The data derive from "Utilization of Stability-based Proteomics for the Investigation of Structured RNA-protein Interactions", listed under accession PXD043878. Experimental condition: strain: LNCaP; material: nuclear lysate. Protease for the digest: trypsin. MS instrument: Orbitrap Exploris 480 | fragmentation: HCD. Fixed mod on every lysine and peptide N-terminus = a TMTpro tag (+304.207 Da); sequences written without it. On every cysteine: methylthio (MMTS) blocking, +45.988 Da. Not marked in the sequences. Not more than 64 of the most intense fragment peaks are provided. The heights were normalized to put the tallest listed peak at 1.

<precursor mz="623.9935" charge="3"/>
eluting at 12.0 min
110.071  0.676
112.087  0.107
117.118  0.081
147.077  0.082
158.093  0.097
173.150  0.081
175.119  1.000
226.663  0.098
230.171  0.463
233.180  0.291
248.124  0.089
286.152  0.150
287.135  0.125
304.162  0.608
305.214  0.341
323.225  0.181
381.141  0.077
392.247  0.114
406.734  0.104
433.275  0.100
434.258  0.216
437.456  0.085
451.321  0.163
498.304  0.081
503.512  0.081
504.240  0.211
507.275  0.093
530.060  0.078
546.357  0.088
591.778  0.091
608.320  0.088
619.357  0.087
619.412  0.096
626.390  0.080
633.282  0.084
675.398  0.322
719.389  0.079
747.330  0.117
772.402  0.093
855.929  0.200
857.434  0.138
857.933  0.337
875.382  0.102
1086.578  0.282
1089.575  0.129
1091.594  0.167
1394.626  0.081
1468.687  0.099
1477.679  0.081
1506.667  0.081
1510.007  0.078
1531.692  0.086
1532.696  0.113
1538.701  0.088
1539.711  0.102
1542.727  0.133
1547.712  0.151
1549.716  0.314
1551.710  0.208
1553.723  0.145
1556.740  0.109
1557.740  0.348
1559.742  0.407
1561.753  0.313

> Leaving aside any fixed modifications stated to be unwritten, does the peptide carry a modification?
No, none to report.

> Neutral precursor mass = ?
1868.959 Da; that is (m/z − 1.00728) times 3.

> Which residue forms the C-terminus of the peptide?
R = arginine.

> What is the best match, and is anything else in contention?
EKEQNEAEER (near certain, 99%)

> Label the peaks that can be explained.
175.119  y1+ +R
304.162  y2+ +E
504.240  y4+ +AE
633.282  y5+ +E
747.330  y6+ +N
875.382  y7+ +Q
434.258  b1+ +E
498.304  b3++ +KE
619.357  b5++ +QN
719.389  b7++ +EA
158.093  y1-NH3+
286.152  y2-H2O+
287.135  y2-NH3+
112.087  imm R-NH3
305.214  intact tag